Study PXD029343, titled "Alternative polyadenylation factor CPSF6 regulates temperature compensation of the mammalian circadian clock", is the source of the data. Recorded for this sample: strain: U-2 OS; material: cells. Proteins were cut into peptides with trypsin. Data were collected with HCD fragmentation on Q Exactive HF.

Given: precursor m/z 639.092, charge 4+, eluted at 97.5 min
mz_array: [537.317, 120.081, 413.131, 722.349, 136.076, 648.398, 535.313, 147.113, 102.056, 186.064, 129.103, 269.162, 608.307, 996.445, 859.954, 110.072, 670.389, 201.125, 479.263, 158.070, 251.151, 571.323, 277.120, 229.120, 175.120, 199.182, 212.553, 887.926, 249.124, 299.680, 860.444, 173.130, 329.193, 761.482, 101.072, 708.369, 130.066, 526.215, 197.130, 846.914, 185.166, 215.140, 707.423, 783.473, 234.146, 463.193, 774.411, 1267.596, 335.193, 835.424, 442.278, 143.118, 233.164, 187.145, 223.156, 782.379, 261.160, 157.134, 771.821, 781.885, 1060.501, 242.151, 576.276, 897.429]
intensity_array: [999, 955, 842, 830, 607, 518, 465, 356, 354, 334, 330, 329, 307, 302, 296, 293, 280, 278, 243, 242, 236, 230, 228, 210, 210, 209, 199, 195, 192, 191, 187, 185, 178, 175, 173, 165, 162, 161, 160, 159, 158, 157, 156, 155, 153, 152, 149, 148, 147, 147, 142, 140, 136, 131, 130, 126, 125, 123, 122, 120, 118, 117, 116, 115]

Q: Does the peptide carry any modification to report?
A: Yes, this peptide has oxidation on M14.

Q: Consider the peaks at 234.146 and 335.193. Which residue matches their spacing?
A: The separation is 101.047, consistent with threonine (T) at residue mass 101.048.

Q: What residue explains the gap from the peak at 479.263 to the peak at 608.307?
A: Peak-to-peak difference 129.044; matches glutamate (E), residue mass 129.043.

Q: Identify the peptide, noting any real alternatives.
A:
1. HLDLENITTGHLAM[Oxidation]ETLLSLTSK [0.99]

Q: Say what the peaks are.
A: 102.06 immonium E | 110.07 immonium H | 129.10 y1-H2O | 147.11 y1 | 223.16 a2 | 234.15 y2 | 251.15 b2 | 335.19 y3 | 479.26 b4 | 535.31 y5 | 608.31 b5 | 648.40 y6 | 708.37 b13²⁺ | 722.35 b6 | 761.48 y7 | 781.89 b14²⁺ | 835.42 b7 | 859.95 y16²⁺ | 887.93 b16-H2O²⁺